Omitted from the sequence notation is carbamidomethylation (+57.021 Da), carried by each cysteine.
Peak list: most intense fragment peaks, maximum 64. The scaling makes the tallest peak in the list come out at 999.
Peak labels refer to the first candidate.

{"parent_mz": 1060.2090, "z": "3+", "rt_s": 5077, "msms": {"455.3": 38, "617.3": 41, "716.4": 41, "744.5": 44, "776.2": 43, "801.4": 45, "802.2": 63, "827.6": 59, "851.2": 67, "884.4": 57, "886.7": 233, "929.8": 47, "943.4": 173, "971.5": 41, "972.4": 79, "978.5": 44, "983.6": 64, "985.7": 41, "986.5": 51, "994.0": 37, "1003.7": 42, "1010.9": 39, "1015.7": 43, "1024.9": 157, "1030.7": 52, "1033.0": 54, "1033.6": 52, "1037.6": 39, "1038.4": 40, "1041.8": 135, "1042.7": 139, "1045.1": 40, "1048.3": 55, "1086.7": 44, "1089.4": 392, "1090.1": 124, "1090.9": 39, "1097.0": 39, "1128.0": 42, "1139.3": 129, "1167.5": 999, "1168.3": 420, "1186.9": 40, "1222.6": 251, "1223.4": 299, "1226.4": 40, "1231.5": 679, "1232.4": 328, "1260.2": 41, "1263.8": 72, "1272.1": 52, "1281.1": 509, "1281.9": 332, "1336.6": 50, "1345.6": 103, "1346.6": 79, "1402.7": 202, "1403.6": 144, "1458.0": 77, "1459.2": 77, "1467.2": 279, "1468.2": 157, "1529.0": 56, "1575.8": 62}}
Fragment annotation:
- y14^2+, 744.5
- y15^2+, 802.2
- y18^2+, 943.4
- y19^2+, 1024.9
- y21^2+, 1139.3
- y22^2+, 1167.5
- y23^2+, 1231.5
- y24^2+, 1281.1
- y25^2+, 1345.6
- b5, 617.3
- b6, 716.4
- b14, 1575.8
- y23-18^2+, 1222.6
- b8-17, 884.4
- b20^2+ or y20^2+, 1089.4
- y27^2+ or b27^2+, 1467.2
Match: MIENEVQGVEYIAVN[+0.9840]TDAQALNLSKAEVK picked at isotope +1
Probability correct: 90%
PTMs: deamidation on N15
Monoisotopic mass: 3176.5911 Da
Bond coverage: 9 of 28
Protein: Cell division protein FtsZ (ftsZ, P17865)
Measured neutral mass: 3177.605 Da (M+1 peak)
Order not shown by the fragments: M1-N4, V9-E10, I12-V14, T16-K29

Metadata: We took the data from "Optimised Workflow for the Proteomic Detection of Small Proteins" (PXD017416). The sample was sourced from Bacillus subtilis subsp. subtilis str. 168. Recorded for this sample: strain: 168 trp+; material: cells (intracellular proteins); extract: Arg-C digest; method: LTQ Orbitrap Elite, CID. Frag. method: CID. Fragment masses are of low resolution, good to about 0.5 m/z.